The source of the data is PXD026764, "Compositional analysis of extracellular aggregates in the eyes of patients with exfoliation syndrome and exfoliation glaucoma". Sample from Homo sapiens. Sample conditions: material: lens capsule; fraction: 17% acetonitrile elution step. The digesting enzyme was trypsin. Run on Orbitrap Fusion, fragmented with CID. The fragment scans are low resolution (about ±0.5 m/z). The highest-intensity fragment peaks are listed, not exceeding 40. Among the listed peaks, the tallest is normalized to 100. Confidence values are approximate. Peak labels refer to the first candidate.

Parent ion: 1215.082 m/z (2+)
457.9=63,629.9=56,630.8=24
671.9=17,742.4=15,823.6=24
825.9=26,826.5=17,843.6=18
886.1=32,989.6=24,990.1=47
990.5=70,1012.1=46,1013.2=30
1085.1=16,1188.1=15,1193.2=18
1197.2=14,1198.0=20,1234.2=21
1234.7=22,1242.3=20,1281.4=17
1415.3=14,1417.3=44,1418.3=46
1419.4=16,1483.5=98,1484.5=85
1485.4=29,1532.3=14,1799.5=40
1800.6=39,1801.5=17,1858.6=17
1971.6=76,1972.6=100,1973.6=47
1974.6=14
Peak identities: {"629.9": "y5", "1417.3": "y11", "1532.3": "y12 +D", "823.6": "y13(2+) +L", "1971.6": "y16 +PQT", "457.9": "b2 +(+229.16)-LD", "1012.1": "b7", "1242.3": "b9 +TE", "1799.5": "b13", "1085.1": "a8", "630.8": "y5 iso1", "1013.2": "b7 iso1", "1418.3": "y11 iso1", "1800.6": "b13 iso1", "1972.6": "y16 iso1"}
Top candidate: (+229.16)-LDPQTLDTEQQWDTPC(+57.02)PR, probable
Elemental formula: C101[13C]4H162N27[15N]O36S; Calculated mass: 2428.1532 Da; Matched intensity: 47%; Bonds covered: 6 of 17; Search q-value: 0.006; From protein: Olfactomedin-like protein 3 (OLFML3, Q9NRN5); Location: 301-318; Neutral mass: 2428.149 Da